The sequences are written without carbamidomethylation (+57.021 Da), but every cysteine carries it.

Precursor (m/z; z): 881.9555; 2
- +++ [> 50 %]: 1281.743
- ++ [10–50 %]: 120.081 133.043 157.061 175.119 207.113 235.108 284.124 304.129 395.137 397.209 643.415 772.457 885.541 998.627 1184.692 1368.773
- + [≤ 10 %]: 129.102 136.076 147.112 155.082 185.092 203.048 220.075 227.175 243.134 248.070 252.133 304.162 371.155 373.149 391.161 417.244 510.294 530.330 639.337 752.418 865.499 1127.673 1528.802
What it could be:
1. SFCSPGELLELLIER (very high)
Modified residues: only the fixed ones | Elemental formula: C78H127N19O25S | Theoretical neutral mass: 1761.8971 Da | Error: -0.4 ppm | Explained intensity: 89% | Cleavages seen: 13 of 14 | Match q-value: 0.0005 | Precursor neutral mass: 1761.896 Da | Residues whose order the peaks leave open: S1-F2
Assignments: 175.119 [y1+], 304.162 [y2+], 417.244 [y3+], 530.330 [y4+], 643.415 [y5+], 772.457 [y6+], 885.541 [y7+], 998.627 [y8+], 1127.673 [y9+], 1184.692 [y10+], 1281.743 [y11+], 1368.773 [y12+], 1528.802 [y13+], 235.108 [b2+], 395.137 [b3+], 207.113 [a2+], 155.082 [internal PG], 185.092 [internal SP], 220.075 [internal CS-CO], 227.175 [internal LL], 243.134 [internal EL], 248.070 [internal CS], 284.124 [internal PGE], 371.155 [internal SPGE], 397.209 [internal PGEL], 510.294 [internal PGELL], 639.337 [internal PGELLE], 120.081 [imm F], 133.043 [imm C(cam)]

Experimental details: Species listed for the study: Spodoptera frugiperda and Trichoplusia ni. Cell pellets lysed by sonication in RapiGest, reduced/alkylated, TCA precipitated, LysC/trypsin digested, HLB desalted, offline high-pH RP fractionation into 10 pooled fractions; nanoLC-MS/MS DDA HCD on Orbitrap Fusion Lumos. Sample conditions: strain: Sf21; material: cells; extract: tryptic peptides, high pH reversed-phase prefractionated; method: MaxQuant Andromeda peak list, HCD FTMS. The peptides come from proteins digested with trypsin. Fragment m/z values are singly charged equivalents where a charge could be assigned, and as recorded otherwise.